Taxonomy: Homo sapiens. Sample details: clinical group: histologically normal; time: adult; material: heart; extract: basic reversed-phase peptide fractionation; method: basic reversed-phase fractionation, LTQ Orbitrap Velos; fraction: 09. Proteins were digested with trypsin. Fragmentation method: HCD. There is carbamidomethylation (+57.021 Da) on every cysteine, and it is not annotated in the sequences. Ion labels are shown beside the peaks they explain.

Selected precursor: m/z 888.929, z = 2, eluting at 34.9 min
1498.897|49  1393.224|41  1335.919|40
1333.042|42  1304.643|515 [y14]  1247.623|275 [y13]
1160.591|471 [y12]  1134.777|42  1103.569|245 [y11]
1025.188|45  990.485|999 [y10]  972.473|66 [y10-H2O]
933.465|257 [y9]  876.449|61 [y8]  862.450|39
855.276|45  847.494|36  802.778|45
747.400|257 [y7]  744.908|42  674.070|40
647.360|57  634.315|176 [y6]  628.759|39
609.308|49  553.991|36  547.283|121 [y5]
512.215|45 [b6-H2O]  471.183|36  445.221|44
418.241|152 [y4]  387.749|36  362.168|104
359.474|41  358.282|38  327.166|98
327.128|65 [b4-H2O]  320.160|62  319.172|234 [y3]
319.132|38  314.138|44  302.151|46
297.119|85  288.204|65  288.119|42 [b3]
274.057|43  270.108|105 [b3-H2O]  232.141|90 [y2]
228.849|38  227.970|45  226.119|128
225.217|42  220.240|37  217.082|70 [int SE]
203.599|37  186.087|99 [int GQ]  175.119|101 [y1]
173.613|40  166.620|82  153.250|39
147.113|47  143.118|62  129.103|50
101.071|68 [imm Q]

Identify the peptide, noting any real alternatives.
ASEGQGSGLGGQ(deam)LSEVSGR - confident

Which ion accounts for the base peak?
The peak at m/z 990.485 comes from y10, that is, the last 10 residues (GGQLSEVSGR), charge 1+.